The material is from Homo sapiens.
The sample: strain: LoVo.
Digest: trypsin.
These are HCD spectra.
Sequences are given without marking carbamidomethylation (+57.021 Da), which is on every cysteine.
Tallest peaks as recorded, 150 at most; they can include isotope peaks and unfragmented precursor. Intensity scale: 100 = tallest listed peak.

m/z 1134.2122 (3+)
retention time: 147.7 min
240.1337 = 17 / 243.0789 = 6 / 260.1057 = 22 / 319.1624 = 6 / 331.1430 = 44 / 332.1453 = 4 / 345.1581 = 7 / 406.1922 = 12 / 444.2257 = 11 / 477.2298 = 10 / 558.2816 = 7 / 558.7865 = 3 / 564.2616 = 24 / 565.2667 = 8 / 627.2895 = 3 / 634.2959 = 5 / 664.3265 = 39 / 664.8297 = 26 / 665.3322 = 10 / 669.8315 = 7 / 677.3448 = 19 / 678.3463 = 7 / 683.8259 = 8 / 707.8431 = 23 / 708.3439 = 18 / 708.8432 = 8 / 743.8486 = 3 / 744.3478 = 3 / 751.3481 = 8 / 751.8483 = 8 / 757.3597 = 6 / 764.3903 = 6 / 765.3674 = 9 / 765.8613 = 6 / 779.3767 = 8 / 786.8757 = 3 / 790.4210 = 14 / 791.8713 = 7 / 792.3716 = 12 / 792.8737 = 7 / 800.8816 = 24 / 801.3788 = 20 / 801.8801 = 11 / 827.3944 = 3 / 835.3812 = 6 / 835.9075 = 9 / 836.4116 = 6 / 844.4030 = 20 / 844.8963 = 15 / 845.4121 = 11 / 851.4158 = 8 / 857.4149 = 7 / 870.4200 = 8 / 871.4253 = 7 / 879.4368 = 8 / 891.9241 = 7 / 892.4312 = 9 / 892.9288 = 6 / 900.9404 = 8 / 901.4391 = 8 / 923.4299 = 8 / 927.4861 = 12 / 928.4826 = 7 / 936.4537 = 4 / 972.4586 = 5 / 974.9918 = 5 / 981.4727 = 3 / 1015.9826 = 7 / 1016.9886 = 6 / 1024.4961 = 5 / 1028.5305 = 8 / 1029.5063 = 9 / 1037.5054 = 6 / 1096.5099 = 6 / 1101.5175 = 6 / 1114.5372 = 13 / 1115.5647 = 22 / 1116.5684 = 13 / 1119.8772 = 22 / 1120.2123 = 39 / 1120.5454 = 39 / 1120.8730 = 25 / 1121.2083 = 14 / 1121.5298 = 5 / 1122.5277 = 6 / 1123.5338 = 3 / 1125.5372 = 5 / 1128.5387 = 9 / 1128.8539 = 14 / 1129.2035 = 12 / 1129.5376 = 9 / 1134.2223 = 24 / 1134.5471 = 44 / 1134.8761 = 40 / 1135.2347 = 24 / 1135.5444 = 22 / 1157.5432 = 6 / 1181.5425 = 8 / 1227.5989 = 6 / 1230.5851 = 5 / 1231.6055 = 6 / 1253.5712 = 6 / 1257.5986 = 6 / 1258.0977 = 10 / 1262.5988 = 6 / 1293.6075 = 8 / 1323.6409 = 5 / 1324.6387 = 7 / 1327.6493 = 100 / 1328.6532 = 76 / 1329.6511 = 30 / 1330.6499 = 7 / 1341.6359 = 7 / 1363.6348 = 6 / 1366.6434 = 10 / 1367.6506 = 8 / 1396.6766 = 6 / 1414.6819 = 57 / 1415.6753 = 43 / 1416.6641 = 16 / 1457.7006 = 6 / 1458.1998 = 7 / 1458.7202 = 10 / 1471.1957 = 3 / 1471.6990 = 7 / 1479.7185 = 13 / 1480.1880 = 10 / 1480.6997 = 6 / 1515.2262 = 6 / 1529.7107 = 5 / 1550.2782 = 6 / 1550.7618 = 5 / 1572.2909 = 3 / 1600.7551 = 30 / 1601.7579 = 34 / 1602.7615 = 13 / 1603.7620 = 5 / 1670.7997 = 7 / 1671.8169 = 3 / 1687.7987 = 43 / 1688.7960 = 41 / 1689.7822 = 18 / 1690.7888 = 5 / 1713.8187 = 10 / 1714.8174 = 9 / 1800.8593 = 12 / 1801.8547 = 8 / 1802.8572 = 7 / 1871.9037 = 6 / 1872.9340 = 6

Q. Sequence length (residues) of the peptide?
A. It contains 33 residues.

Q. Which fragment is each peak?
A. 319.16 [y3] | 406.19 [y4] | 477.23 [y5] | 564.26 [y6] | 677.34 [y7] | 790.42 [y8] | 927.49 [y9] | 1028.53 [y10] | 1115.56 [y11] | 1230.59 [y12] | 1327.65 [y13] | 664.33 [y13^2] | 1414.68 [y14] | 707.84 [y14^2] | 1687.80 [y16] | 844.40 [y16^2] | 1871.90 [y18] | 936.45 [y18^2] | 1257.60 [y24^2] | 260.11 [b2] | 331.14 [b3] | 444.23 [b4] | 558.28 [b6] | 1024.50 [b10] | 1253.57 [b13] | 627.29 [b13^2] | 1366.64 [b14] | 683.83 [b14^2] | 1529.71 [b15] | 765.37 [b15^2] | 1600.76 [b16] | 800.88 [b16^2] | 1713.82 [b17] | 857.41 [b17^2] | 1800.86 [b18] | 900.94 [b18^2] | 1037.51 [b20^2] | 1396.68 [y14-H2O] | 835.38 [y16-H2O^2] | 1122.53 [y22-H2O^2] | 870.42 [b9-NH3] | 791.87 [b16-H2O^2] | 792.37 [b16-NH3^2] | 891.92 [b18-H2O^2] | 892.43 [b18-NH3^2] | 1128.54 [precursor-NH3^3] | 345.16 [internal CAL] | 332.15 [b3 13C] | 565.27 [y6 13C] | 664.83 [y13^2 13C] | 665.33 [y13^2 13C2] | 678.35 [y7 13C] | 708.34 [y14^2 13C] | 708.84 [y14^2 13C2] | 792.87 [b16-NH3^2 13C] | 801.38 [b16^2 13C] | 801.88 [b16^2 13C2] | 871.43 [b9-NH3 13C] | 892.93 [b18-NH3^2 13C] | 901.44 [b18^2 13C] | 928.48 [y9 13C] | 1116.57 [y11 13C] | 1258.10 [y24^2 13C] | 1328.65 [y13 13C] | 1329.65 [y13 13C2] | 1330.65 [y13 13C3] | 1367.65 [b14 13C] | 1415.68 [y14 13C] | 1601.76 [b16 13C] | 1602.76 [b16 13C2] | 1603.76 [b16 13C3] | 1688.80 [y16 13C] | 1714.82 [b17 13C] | 1801.85 [b18 13C] | 1802.86 [b18 13C2]

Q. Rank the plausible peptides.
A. VCALGGSK[Carbamyl]AHDGGIYAISWSPDSTHLLSASGDK
Confidence: high, 99%
Other contenders: none

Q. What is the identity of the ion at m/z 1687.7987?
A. The ion y16 accounts for m/z 1687.7987: the last 16 residues (SWSPDSTHLLSASGDK), charge 1+.